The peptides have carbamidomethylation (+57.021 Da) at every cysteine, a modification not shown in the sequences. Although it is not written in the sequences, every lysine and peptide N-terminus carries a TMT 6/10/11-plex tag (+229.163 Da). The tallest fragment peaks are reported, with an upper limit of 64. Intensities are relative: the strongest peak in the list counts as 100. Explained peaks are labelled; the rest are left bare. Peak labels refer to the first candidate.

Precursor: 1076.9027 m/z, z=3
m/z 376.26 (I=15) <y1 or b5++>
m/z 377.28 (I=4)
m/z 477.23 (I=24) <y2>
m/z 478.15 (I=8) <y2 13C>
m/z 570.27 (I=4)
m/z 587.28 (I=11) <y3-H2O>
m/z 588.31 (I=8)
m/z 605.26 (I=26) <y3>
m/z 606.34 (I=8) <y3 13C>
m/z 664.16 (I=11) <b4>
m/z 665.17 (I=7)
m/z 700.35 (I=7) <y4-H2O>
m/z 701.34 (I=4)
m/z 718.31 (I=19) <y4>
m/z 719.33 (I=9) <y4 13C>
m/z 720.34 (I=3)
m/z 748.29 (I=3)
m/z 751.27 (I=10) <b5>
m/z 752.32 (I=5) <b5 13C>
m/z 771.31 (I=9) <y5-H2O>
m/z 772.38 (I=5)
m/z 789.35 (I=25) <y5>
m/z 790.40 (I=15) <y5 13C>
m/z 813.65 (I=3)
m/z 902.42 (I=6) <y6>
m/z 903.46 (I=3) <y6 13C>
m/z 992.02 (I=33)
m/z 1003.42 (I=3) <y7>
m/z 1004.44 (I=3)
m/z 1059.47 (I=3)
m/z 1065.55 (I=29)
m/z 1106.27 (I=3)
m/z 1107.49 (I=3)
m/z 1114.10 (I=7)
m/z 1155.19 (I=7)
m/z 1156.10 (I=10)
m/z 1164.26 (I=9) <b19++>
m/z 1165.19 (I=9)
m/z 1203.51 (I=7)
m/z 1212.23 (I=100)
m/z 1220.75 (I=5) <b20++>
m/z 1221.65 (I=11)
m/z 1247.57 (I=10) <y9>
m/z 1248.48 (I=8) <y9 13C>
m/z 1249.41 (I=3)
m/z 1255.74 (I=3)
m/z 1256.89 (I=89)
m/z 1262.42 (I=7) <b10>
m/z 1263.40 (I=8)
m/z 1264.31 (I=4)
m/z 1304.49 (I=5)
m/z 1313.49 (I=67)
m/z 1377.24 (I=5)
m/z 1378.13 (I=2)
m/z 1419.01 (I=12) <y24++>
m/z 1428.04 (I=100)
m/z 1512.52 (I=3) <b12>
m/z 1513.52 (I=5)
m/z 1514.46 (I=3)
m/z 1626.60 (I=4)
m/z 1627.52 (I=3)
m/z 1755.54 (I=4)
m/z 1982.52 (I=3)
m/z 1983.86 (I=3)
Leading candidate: YGTISPEEGVSYLENLDETIALQTK, probability 99%
Mods: only the fixed ones
Formula: C138[13C]8H232N30[15N]2O49
Calculated mass: 3227.6855 Da
Precursor neutral mass: 3227.686 Da
Stretches of unproven order: G2-I4, P6-V10, S11-Y12, L13-L16, D17-E18, T24-K25

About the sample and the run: The material is from Mus musculus. Proteins were subjected to digestion with trypsin. Peptides were fragmented with CID. Fragment tolerance: 0.5 m/z.